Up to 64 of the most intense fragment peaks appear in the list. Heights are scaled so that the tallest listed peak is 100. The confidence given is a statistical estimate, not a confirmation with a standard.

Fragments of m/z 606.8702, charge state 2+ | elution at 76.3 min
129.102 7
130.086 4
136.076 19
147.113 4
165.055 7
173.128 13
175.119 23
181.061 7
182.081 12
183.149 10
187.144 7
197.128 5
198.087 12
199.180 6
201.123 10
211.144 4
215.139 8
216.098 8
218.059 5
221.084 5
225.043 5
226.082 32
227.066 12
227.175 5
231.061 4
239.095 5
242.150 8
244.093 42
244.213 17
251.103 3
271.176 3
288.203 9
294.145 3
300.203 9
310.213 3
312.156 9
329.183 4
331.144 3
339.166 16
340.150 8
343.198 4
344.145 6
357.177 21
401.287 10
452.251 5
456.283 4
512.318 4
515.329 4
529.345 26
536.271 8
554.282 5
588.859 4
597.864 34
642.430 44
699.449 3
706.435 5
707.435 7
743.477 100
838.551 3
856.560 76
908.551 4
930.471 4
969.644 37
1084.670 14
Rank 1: QDILTLQILR, probability 0.99
Precursor mass error: +1.7 ppm
Share of listed intensity explained: 72%
Bond coverage: 9 of 9
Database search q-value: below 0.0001
Protein: phosphatidylinositol 3-kinase (EHI_095130, C4M4S6)
Precursor neutral mass: 1211.726 Da
Order taken from the database: none
Labelled peaks: y(6) at 743.477 | y(7) at 856.560 | y(5) at 642.430 | b(2) at 244.093 | y(8) at 969.644 | precursor-H2O 2+ at 597.864 | b(2)-H2O at 226.082 | y(4) at 529.345 | y(1) at 175.119 | b(3) at 357.177 | b(3)-H2O at 339.166 | y(9) at 1084.670 | b(2)-NH3 at 227.066 | y(3) at 401.287 | y(2) at 288.203 | b(3)-NH3 at 340.150 | int LT at 215.139 | a(2) at 216.098 | int LQ at 242.150 | int LT-CO at 187.144 | int IL-CO at 199.180 | b(4)-H2O at 452.251 | b(5)-NH3 at 554.282 | int IL at 227.175 | int LT-H2O at 197.128 | int LTLQ at 456.283 | y(4)-NH3 at 512.318 | int TLQ at 343.198 | a(3) at 329.183 | y(7)-H2O at 838.551 | y(2)-NH3 at 271.176

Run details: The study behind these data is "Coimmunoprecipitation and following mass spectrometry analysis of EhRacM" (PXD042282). Sampled organism(s): Entamoeba histolytica HM-1:IMSS. Proteins were digested with trypsin. Mass spectrometer: Orbitrap Fusion Lumos.